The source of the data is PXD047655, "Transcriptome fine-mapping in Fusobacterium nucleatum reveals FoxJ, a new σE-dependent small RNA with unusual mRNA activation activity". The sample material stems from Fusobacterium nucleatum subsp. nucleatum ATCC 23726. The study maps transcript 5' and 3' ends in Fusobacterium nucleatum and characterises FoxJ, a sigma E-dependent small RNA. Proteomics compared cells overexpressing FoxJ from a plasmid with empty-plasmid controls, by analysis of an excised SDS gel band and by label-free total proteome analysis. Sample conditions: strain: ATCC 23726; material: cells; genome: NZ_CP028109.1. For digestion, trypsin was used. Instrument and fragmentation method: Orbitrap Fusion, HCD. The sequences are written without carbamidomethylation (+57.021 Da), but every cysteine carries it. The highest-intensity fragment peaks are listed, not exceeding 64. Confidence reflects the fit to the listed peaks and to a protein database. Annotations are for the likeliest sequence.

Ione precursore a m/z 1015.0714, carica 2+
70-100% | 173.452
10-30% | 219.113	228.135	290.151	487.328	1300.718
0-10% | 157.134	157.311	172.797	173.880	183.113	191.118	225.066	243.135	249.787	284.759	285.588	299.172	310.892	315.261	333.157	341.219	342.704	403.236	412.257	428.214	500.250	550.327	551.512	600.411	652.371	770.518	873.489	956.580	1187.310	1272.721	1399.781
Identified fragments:
487.328  y4
600.411  y5 +I
770.518  y7 +GI
956.580  y9 +AD
1300.718  y13
1399.781  y14 +V
219.113  b2 +AF
290.151  b3 +A
403.236  b4 +I
500.250  b5-NH3
191.118  a2
299.172  internal AIN
341.219  internal INL
412.257  internal AINL
Assignment: AFAINLVDASAADGIINLLK
Assignment confidence: highly likely, 90%
PTMs: none
Mass error: +1.3 ppm
Bonds covered: 9 of 19
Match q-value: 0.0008
Neutral mass: 2028.128 Da